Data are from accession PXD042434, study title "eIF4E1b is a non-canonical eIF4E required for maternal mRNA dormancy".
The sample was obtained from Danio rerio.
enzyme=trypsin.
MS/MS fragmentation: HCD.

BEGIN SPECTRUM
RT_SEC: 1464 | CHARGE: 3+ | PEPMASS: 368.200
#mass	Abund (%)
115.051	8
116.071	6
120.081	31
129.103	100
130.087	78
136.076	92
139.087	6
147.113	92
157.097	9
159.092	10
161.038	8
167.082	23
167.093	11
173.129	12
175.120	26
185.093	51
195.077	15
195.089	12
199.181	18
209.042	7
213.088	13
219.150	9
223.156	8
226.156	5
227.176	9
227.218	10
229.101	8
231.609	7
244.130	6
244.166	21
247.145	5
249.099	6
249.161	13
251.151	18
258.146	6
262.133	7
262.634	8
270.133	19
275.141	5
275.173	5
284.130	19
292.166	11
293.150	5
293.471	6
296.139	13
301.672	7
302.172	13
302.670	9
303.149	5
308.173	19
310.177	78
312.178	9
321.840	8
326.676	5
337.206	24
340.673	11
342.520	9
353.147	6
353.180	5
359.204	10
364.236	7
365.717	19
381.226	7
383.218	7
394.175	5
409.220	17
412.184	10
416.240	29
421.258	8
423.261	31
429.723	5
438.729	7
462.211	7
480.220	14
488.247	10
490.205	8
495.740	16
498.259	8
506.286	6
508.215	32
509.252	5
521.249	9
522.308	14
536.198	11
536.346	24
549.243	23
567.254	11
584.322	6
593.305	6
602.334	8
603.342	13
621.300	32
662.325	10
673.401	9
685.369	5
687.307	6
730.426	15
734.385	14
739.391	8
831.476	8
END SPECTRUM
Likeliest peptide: DEKGHIYLK
Chance of being right: 0.60
Runners-up: DEKGHILYK - 0.25
The order of two neighbouring residues is in doubt.
Neutral mass: 1101.578 Da
Fragment ions, assuming the first: y1-H2O 129.10, y1-NH3 130.09, imm. Y 136.08, y1 147.11, b5++ 284.13, internal GHI 308.17, y5++ 337.21, b6++ 340.67, y6++ 365.72, b4-H2O 412.18, y3 423.26, y4 536.35, b5-H2O 549.24, b5 567.25, b6-H2O 662.33, y5 673.40, y6 730.43